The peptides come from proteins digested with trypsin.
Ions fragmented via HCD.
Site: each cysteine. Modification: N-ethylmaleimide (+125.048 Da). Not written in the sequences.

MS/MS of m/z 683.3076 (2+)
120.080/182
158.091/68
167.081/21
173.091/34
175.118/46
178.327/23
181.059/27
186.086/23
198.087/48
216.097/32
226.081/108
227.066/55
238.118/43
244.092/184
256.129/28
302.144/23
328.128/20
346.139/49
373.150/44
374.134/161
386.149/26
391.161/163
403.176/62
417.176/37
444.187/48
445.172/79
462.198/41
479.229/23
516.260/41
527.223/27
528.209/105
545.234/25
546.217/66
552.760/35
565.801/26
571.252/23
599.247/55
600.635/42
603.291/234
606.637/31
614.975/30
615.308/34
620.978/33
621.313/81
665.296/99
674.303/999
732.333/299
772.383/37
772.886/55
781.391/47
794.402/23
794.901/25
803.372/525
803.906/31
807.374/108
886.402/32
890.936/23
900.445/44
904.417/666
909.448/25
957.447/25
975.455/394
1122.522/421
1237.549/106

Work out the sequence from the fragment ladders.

The precursor's neutral mass is 1364.601 Da, given m/z 683.3076 and charge 2+.

y ions: C-terminus first, starting mass water plus a proton (19.018):
y1 175.118: +156.100 = R
y2 403.176: +228.058 = C(+125.05)
y3 516.260: +113.084 = L/I
y4 603.291: +87.031 = S
y5 732.333: +129.042 = E
y6 803.372: +71.039 = A
y7 904.417: +101.045 = T
y8 975.455: +71.038 = A
y9 1122.522: +147.067 = F
y10 1237.549: +115.027 = D
From the last y ion up to MH+: 128.06 = Q

b-ion ladder, read starting at the N-terminus, from a single proton (1.007):
b2 244.092: +243.085 = a gap consistent with D + Q, or E + N, or G + W
b3 391.161: +147.069 = F
b4 462.198: +71.037 = A

The matched sequence, QDFATAESICR, has a theoretical mass of 1364.603 Da. Caveat: nothing in these steps tells L from I.

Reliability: 0.99
Fragment matches: Imm-F at 120.080; y1-NH3 at 158.091; int AT at 173.091; y1 at 175.118; a2 at 216.097; b2-H2O at 226.081; b2-NH3 at 227.066; b2 at 244.092; b3-H2O at 373.150; b3-NH3 at 374.134; y2-NH3 at 386.149; b3 at 391.161; y2 at 403.176; b4-H2O at 444.187; b4-NH3 at 445.172; b4 at 462.198; y8-H2O^2 at 479.229; y3 at 516.260; b5-H2O at 545.234; b5-NH3 at 546.217; y9-H2O^2 at 552.760; y4 at 603.291; prec-H2O^2 at 674.303; y5 at 732.333; y6 at 803.372; y7-H2O at 886.402; y7 at 904.417; y8-H2O at 957.447; y8 at 975.455; y9 at 1122.522; y10 at 1237.549